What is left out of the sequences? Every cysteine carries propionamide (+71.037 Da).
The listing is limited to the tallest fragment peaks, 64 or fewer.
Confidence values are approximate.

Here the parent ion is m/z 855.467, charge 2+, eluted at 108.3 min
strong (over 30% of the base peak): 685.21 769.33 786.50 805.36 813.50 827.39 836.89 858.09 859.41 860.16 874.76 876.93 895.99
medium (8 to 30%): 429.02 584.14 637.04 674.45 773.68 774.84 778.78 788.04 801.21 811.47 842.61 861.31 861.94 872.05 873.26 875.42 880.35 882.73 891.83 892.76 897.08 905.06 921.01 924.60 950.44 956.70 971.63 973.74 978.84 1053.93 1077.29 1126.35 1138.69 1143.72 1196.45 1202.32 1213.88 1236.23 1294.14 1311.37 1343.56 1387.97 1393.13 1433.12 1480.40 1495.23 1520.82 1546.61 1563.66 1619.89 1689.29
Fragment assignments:
685.21	y(6)
786.50	y(7)
1126.35	y(10)
1311.37	y(13)
769.33	y(15)^2
805.36	y(16)^2
584.14	b(7)
924.60	b(10)
1196.45	b(13)
1563.66	b(16)
1546.61	b(16)-17
Peptide matches:
* TALIGGAQLVTGNGYFK [very likely, 90%]
Modifications: none
Chemical formula: C78H124N20O23
Theoretical neutral mass: 1708.9148 Da
Explained intensity: 23%
Cleavages seen: 8 of 16
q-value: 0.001
Protein: DUF4440 domain-containing protein (Defa_25720, A0ABQ0EB93)
Position in protein: 88-104
Order taken from the database: G5-A7, Q8-V10, G12-N13, G14-F16

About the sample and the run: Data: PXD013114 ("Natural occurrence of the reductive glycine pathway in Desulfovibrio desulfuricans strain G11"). Organism(s): Desulfovibrio falkowii. Sample details: strain: G11 (DSM 7057); material: cells; medium: heterotrophic (acetate/H2/CO2/sulphate); time: late exponential phase. Proteins were digested with trypsin. Spectra were acquired by CID fragmentation; the instrument was LTQ Orbitrap. Fragment masses are of low resolution, good to about 0.5 m/z.